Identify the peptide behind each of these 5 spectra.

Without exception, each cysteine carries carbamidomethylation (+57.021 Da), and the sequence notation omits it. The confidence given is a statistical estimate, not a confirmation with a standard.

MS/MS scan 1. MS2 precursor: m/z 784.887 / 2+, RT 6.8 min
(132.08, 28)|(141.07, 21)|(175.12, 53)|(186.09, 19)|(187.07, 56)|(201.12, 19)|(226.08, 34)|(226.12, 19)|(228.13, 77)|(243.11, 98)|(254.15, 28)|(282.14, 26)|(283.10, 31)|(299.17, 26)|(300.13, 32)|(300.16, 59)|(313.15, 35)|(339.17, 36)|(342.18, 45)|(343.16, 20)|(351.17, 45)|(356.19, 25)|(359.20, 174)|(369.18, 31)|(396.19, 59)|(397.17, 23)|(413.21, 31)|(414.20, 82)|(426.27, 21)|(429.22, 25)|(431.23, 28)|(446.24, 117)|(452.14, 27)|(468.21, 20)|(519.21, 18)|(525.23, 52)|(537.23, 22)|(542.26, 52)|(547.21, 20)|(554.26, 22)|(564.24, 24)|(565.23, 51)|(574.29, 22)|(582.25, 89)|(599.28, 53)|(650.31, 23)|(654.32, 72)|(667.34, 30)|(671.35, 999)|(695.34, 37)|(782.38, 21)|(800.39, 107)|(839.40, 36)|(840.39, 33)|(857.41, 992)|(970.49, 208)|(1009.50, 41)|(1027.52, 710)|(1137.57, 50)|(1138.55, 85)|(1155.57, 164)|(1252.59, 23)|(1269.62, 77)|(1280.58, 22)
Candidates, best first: {"ADLNQGIGEPQSPSR": "confident"}
Calculated monoisotopic mass: 1567.7590 Da; Precursor neutral mass: 1567.759 Da
Ions assigned:
| m/z | ion |
|---|---|
| 175.12 | y1 |
| 186.09 | int QG |
| 187.07 | b2 |
| 226.12 | int PQ |
| 228.13 | int LN |
| 243.11 | int NQ |
| 282.14 | b3-H2O |
| 299.17 | int QGI |
| 300.13 | int NQG |
| 300.16 | b3 |
| 313.15 | int PQS |
| 342.18 | y3-NH3 |
| 343.16 | int DLN |
| 356.19 | int LNQ |
| 359.20 | y3 |
| 396.19 | b4-H2O |
| 397.17 | b4-NH3 |
| 413.21 | int LNQG |
| 414.20 | b4 |
| 446.24 | y4 |
| 525.23 | b5-NH3 |
| 542.26 | b5 |
| 574.29 | y5 |
| 582.25 | b6-NH3 |
| 599.28 | b6 |
| 654.32 | y6-NH3 |
| 671.35 | y6 |
| 695.34 | b7-NH3 |
| 782.38 | y7-H2O |
| 800.39 | y7 |
| 839.40 | y8-H2O |
| 840.39 | y8-NH3 |
| 857.41 | y8 |
| 970.49 | y9 |
| 1009.50 | y10-H2O |
| 1027.52 | y10 |
| 1137.57 | y11-H2O |
| 1138.55 | y11-NH3 |
| 1155.57 | y11 |
| 1252.59 | y12-NH3 |
| 1269.62 | y12 |

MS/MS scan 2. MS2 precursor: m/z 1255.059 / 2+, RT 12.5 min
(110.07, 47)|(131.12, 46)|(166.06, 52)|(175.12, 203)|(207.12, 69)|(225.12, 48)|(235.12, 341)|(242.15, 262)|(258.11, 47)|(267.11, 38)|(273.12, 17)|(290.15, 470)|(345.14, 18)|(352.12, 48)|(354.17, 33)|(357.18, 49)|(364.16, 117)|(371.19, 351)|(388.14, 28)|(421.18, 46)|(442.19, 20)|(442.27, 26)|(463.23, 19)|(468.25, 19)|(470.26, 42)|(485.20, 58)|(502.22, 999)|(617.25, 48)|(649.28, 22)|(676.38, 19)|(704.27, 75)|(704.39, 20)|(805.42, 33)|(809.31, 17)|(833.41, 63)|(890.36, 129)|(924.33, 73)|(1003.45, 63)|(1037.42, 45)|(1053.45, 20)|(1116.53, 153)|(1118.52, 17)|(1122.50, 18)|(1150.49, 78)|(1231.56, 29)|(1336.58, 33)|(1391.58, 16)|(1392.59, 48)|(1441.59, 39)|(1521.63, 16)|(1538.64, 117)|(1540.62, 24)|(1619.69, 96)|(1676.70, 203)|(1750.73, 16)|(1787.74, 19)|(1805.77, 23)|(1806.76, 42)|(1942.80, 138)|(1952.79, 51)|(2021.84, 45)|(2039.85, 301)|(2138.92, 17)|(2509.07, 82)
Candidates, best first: {"LQEVPHEGPMCDLLWSDPDDR": "confident"}
Calculated monoisotopic mass: 2508.1050 Da; Precursor neutral mass: 2508.103 Da
Ions assigned:
| m/z | ion |
|---|---|
| 110.07 | imm. H |
| 175.12 | y1 |
| 207.12 | int PH-CO |
| 225.12 | b2-NH3 |
| 235.12 | int PH |
| 242.15 | b2 |
| 258.11 | int QE |
| 267.11 | int HE |
| 273.12 | y2-NH3 |
| 290.15 | y2 |
| 354.17 | b3-NH3 |
| 357.18 | int QEV |
| 364.16 | int PHE |
| 371.19 | b3 |
| 388.14 | y3-NH3 |
| 421.18 | int PHEG |
| 442.27 | a4 |
| 463.23 | int EVPH |
| 470.26 | b4 |
| 485.20 | y4-NH3 |
| 502.22 | y4 |
| 617.25 | y5 |
| 649.28 | int PHEGPM |
| 805.42 | a7 |
| 833.41 | b7 |
| 890.36 | y7 |
| 1003.45 | y8 |
| 1116.53 | y9 |
| 1118.52 | b10 |
| 1231.56 | y10 |
| 1391.58 | y11 |
| 1619.69 | y13 |
| 1676.70 | y14 |
| 1787.74 | y15-H2O |
| 1942.80 | y16 |
| 2021.84 | y17-H2O |
| 2039.85 | y17 |
| 2138.92 | y18 |

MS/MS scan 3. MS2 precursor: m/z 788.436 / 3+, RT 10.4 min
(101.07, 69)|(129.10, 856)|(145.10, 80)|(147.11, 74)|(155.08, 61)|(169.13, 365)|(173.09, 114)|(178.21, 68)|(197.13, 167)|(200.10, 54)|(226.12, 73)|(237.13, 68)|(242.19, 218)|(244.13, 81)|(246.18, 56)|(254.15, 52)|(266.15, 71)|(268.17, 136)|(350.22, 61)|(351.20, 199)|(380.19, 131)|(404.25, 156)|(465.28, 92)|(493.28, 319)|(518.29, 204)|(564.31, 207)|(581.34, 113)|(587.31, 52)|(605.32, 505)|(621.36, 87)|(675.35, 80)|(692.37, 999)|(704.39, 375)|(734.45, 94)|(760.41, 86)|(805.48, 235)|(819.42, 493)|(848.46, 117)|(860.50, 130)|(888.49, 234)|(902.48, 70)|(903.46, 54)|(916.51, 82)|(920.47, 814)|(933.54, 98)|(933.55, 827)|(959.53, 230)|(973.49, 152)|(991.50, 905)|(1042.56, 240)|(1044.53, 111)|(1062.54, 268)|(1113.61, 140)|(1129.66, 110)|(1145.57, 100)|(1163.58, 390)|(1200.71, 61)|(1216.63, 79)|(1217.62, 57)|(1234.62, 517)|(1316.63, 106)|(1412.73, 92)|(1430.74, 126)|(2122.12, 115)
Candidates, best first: {"LKPPANIAQPVATAATDVSNGTVK": "confident"}
Calculated monoisotopic mass: 2362.2856 Da; Precursor neutral mass: 2362.286 Da
Ions assigned:
| m/z | ion |
|---|---|
| 101.07 | imm. Q |
| 129.10 | y1-H2O |
| 145.10 | int AT-CO |
| 147.11 | y1 |
| 155.08 | int AT-H2O |
| 169.13 | int PV-CO |
| 173.09 | int AT |
| 197.13 | int PV |
| 200.10 | int AQ |
| 226.12 | int QP |
| 242.19 | b2 |
| 244.13 | int ATA |
| 246.18 | y2 |
| 266.15 | int PPA |
| 268.17 | int PVA |
| 380.19 | int PPAN |
| 404.25 | y4 |
| 493.28 | int PPANI |
| 518.29 | y5 |
| 564.31 | int PPANIA |
| 587.31 | y6-H2O |
| 605.32 | y6 |
| 621.36 | b6 |
| 704.39 | y7 |
| 734.45 | b7 |
| 805.48 | b8 |
| 819.42 | y8 |
| 920.47 | y9 |
| 933.55 | b9 |
| 973.49 | y10-H2O |
| 991.50 | y10 |
| 1044.53 | y11-H2O |
| 1062.54 | y11 |
| 1129.66 | b11 |
| 1145.57 | y12-H2O |
| 1163.58 | y12 |
| 1200.71 | b12 |
| 1234.62 | y13 |
| 1412.73 | y15-H2O |
| 1430.74 | y15 |
| 2122.12 | y22 |

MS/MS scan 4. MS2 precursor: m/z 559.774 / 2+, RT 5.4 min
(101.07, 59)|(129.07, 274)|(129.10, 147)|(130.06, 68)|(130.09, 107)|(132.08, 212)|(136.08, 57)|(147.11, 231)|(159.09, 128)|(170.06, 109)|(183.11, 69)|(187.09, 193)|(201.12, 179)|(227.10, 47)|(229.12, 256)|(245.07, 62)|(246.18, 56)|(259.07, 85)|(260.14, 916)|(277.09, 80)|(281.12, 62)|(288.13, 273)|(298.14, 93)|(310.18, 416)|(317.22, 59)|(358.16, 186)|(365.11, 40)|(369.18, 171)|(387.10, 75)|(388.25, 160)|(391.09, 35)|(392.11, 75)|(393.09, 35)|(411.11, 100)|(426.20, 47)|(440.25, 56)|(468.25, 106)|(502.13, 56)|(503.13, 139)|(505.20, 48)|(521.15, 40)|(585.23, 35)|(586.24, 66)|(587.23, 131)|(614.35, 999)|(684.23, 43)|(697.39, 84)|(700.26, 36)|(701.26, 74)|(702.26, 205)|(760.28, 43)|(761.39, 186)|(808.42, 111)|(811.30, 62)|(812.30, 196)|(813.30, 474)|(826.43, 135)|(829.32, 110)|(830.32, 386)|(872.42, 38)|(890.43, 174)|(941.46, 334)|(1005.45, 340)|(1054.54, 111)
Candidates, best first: {"IDEM(+15.99)PEAAVK": "confident"}
Calculated monoisotopic mass: 1117.5325 Da; Precursor neutral mass: 1117.533 Da
Ions assigned:
| m/z | ion |
|---|---|
| 129.10 | y1-H2O |
| 130.09 | y1-NH3 |
| 147.11 | y1 |
| 201.12 | a2 |
| 229.12 | b2 |
| 246.18 | y2 |
| 298.14 | int PEA |
| 317.22 | y3 |
| 358.16 | b3 |
| 369.18 | int PEAA |
| 388.25 | y4 |
| 392.11 | int DEM(+15.99) |
| 468.25 | int PEAAV |
| 505.20 | b4 |
| 614.35 | y6 |
| 697.39 | y7-CH4SO |
| 761.39 | y7 |
| 826.43 | y8-CH4SO |
| 872.42 | y8-H2O |
| 890.43 | y8 |
| 941.46 | y9-CH4SO |
| 1005.45 | y9 |

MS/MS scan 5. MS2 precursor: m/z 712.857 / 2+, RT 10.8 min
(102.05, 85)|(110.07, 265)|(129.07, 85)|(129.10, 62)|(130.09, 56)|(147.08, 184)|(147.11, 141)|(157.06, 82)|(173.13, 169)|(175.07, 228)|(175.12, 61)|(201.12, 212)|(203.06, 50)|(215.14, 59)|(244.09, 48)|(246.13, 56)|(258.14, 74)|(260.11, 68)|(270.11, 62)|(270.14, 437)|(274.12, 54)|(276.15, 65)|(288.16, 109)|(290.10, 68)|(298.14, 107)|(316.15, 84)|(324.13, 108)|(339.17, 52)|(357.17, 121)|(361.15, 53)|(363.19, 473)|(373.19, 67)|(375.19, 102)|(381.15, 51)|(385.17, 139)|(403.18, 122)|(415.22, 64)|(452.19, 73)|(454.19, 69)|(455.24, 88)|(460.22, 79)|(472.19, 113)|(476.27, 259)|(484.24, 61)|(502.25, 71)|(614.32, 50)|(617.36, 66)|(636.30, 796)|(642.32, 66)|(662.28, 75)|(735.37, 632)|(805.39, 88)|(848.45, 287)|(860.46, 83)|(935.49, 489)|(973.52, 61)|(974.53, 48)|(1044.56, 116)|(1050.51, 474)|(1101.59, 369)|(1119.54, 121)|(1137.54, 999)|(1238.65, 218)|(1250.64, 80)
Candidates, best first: {"DAHGAIQDLLSER": "fairly confident"}
Calculated monoisotopic mass: 1423.7056 Da; Precursor neutral mass: 1423.699 Da
Ions assigned:
| m/z | ion |
|---|---|
| 102.05 | imm. E |
| 110.07 | imm. H |
| 175.12 | y1 |
| 324.13 | b3 |
| 373.19 | y3-H2O |
| 381.15 | b4 |
| 452.19 | b5 |
| 617.36 | y5 |
| 860.46 | y7 |
| 973.52 | y8 |
| 1044.56 | y9 |
| 1101.59 | y10 |
| 1238.65 | y11 |
Another precursor seems to contribute: SSLSDSLVCISEK (2+, m/z 712.85): y1 147.11, b2 175.07, y2 276.15, b3 288.16, y3 363.19, b4 375.19, y4 476.27, y5 636.30, y6 735.37, y7 848.45, y8 935.49, y9 1050.51, y10 1137.54

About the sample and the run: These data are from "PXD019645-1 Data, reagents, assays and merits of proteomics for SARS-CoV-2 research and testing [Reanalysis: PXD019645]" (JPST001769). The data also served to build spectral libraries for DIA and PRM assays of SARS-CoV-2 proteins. Digestion was done with trypsin. Spectrometer: Orbitrap Fusion Lumos.